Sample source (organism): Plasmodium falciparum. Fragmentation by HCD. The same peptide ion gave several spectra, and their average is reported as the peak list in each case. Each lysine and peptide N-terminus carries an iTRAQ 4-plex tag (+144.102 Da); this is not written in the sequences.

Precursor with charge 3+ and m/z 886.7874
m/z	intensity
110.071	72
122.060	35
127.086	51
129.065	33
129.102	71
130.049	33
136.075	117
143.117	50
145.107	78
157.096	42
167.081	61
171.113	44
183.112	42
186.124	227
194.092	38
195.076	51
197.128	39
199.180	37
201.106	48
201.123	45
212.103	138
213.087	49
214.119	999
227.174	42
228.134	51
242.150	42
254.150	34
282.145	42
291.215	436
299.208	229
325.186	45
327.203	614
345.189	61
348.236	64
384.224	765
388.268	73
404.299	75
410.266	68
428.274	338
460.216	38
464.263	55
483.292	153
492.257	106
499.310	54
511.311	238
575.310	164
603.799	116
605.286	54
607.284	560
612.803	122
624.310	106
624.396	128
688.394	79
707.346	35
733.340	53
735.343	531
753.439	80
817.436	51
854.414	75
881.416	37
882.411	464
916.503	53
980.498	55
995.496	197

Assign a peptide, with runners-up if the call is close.
EAFDQFLQTLLNNYEIM(+15.99)HK (99%)

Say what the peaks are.
291.215 (y1), 428.274 (y2), 575.310 (y3), 688.394 (y4), 817.436 (y5), 980.498 (y6), 345.189 (b2), 492.257 (b3), 607.284 (b4), 735.343 (b5), 882.411 (b6), 995.496 (b7), 410.266 (y2-H2O), 511.311 (y3-CH4SO), 624.396 (y4-CH4SO), 753.439 (y5-CH4SO), 916.503 (y6-CH4SO), 464.263 (a3), 707.346 (a5), 854.414 (a6), 110.071 (immonium H), 136.075 (immonium Y), 145.107 (tag ion)

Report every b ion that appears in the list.
b2, b3, b4, b5, b6 and b7.

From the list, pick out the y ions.
y1, y2, y3, y4, y5 and y6.